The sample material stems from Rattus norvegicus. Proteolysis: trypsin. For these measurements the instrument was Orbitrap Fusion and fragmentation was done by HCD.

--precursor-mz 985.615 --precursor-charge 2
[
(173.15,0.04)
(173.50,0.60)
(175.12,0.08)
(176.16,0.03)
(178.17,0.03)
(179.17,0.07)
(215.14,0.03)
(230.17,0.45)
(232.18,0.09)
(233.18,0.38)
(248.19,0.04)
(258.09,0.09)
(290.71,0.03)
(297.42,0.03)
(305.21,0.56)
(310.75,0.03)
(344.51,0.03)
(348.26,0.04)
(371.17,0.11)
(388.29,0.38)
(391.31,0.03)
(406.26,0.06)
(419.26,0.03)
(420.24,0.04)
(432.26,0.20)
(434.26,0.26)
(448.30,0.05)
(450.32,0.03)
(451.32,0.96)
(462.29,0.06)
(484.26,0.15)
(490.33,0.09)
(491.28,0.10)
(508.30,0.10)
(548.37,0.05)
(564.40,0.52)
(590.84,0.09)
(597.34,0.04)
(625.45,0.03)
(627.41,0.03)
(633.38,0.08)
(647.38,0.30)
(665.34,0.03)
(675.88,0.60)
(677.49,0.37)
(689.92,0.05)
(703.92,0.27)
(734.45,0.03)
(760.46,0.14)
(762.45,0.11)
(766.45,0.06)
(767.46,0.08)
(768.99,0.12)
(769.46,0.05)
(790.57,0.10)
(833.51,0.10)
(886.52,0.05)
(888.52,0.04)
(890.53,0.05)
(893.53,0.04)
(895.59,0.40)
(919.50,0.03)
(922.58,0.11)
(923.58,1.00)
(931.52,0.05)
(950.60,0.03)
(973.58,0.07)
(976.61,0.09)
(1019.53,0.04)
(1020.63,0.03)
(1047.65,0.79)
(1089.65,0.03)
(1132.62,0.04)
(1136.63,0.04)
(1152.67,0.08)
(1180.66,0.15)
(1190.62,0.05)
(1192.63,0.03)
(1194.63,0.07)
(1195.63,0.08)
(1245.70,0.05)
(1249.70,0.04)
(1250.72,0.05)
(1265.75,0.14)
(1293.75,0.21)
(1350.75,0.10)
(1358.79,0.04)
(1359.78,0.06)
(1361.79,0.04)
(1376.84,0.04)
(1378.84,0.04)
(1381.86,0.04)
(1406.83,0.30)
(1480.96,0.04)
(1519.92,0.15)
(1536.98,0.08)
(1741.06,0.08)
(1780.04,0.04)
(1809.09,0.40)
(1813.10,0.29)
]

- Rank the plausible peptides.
  #1 [TMTpro]-EGK[TMTpro]PC[Carbamidomethyl]IIIK[TMTpro], 99%

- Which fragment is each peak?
  * 258.09 = internal PC[Carbamidomethyl]
* 305.21 = tag ion
* 371.17 = internal PC[Carbamidomethyl]I
* 406.26 = a1
* 434.26 = b1
* 451.32 = y1
* 484.26 = internal PC[Carbamidomethyl]II
* 490.33 = internal GK[TMTpro]
* 491.28 = b2
* 564.40 = y2
* 590.84 = b5 2+
* 597.34 = internal PC[Carbamidomethyl]III
* 647.38 = b6 2+
* 677.49 = y3
* 703.92 = b7 2+
* 760.46 = b8 2+
* 768.99 = y8 2+
* 790.57 = y4
* 895.59 = a3
* 923.58 = b3
* 950.60 = y5
* 976.61 = parent-H2O 2+
* 1020.63 = b4
* 1047.65 = y6
* 1152.67 = a5
* 1180.66 = b5
* 1265.75 = a6
* 1293.75 = b6
* 1378.84 = a7
* 1406.83 = b7
* 1519.92 = b8
* 1536.98 = y8

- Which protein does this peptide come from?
  Sodium/potassium-transporting ATPase subunit beta-1 (Atp1b1, P07340), residues 171 to 179.

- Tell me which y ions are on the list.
  y1, y2, y3, y4, y5, y6 and y8.

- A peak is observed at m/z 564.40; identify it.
  The signal at m/z 564.40 corresponds to y2, namely the last 2 residues (IK), charge 1+.

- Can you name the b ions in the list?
  b1, b2, b3, b4, b5, b6, b7 and b8.